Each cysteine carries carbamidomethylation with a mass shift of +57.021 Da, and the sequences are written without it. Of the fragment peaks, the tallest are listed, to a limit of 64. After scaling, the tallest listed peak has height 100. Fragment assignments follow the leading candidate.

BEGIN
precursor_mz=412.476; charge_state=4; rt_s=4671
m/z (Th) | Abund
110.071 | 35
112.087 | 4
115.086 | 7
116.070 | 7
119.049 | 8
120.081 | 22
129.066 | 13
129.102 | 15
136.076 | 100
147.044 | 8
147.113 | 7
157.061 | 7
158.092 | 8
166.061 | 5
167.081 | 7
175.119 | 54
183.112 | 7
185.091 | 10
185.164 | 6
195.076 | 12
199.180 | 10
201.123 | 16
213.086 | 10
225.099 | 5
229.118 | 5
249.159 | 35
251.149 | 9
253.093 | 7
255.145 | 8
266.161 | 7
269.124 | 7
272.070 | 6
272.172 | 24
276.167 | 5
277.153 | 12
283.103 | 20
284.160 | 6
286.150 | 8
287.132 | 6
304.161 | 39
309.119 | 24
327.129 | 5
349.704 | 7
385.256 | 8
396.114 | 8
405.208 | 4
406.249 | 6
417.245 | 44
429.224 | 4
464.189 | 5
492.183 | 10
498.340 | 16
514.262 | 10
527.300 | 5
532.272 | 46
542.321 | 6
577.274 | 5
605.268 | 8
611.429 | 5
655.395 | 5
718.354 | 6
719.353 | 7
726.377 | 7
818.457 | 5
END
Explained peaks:
- 136.076: Imm-Y
- 175.119: y1
- 532.272: y4
- 417.245: y3
- 304.161: y2
- 249.159: a2
- 110.071: Imm-H
- 201.123: SL internal
- 277.153: b2
- 185.091: PS internal
- 514.262: y4-H2O
- 251.149: IH internal
- 255.145: b4-H2O++
- 158.092: y1-NH3
- 286.150: y2-H2O
- 266.161: HK internal
- 183.112: SL-H2O internal
- 167.081: PS-H2O internal
- 287.132: y2-NH3
- 229.118: LD internal
- 655.395: b5
- 818.457: b6
- 527.300: b4
- 429.224: HKY internal
- 112.087: Imm-R-NH3
Best hit: YIIHKYPSLDLER, 0.99
Molecular formula: C77H119N19O21 | Calculated monoisotopic mass: 1645.8828 Da | Matched intensity: 58% | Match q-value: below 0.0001 | Organism: Mus musculus | Precursor neutral mass: 1645.875 Da

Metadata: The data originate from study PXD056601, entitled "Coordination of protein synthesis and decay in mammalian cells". Sampled organism(s): Mus musculus. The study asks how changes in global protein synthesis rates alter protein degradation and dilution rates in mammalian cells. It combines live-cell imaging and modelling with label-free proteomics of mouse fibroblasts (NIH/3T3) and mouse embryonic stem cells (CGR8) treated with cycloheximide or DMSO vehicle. Digestion of the proteins employed trypsin. Acquisition details: instrument Orbitrap Exploris 480, fragmentation HCD.